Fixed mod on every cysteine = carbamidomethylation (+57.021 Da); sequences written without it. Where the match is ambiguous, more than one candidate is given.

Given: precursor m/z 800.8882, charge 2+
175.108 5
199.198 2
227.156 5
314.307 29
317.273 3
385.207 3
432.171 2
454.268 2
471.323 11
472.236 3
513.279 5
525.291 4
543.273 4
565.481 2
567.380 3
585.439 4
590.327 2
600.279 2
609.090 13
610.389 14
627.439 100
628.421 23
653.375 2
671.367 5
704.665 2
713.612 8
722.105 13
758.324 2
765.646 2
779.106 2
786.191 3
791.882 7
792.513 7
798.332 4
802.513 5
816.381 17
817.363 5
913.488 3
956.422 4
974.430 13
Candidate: ASPESAQSTDPGRAAR
Certainty: about even, 60%
Other candidates: other, about even, 40%
Neutral mass: 1599.762 Da
Fragment ions: b8 (758.324), precursor-H2O++ (791.882)

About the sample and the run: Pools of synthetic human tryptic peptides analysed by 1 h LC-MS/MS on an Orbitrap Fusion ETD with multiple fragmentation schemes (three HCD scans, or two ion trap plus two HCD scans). Experimental condition: run type: standard. Ions fragmented via HCD. The peptides are synthetic standards.